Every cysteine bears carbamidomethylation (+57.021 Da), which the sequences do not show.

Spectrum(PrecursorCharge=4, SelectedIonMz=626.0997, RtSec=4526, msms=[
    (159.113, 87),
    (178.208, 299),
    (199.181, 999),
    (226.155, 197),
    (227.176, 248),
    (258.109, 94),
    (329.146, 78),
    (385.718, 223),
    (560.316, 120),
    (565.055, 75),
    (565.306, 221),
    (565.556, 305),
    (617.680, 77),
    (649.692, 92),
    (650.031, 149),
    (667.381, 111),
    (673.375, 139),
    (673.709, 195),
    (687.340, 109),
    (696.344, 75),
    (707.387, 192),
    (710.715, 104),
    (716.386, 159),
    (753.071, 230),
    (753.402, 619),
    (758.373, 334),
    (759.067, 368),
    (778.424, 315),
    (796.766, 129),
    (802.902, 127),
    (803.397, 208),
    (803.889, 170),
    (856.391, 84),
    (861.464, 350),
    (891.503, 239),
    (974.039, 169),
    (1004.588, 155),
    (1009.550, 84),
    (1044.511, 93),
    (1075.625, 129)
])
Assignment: LIQEAPKPEYEKALLAFQERK (near certain, 99%)
Theoretical neutral mass: 2500.3690 Da; Precursor mass error: +0.3 ppm; Intensity explained: 56%; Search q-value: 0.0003
Assigned peaks:
* 560.32 = y4
* 707.39 = y5 +F
* 778.42 = y6 +A
* 891.50 = y7 +L
* 1004.59 = y8 +L
* 1075.63 = y9 +A
* 861.46 = y14^2
* 974.04 = y16^2 +PK
* 649.69 = y16^3
* 1009.55 = y17^2 +A
* 673.38 = y17^3
* 716.39 = y18^3 +E
* 759.07 = y19^3 +Q
* 796.77 = y20^3 +I
* 227.18 = b2 +LI
* 199.18 = a2
* 226.16 = internal-PK
* 258.11 = internal-QE
* 329.15 = internal-QEA
* 650.03 = y16^3 iso1
* 673.71 = y17^3 iso1

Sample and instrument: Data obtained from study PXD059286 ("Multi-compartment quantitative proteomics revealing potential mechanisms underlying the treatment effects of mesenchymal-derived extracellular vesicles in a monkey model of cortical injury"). Sample organism: Macaca mulatta. The sample: material: depleted plasma; health: cortical injury of primary motor cortex; time: 14 days after injury (before second infusion). Enzyme: trypsin. Mass spectrometer Orbitrap Fusion Lumos, fragmentation HCD.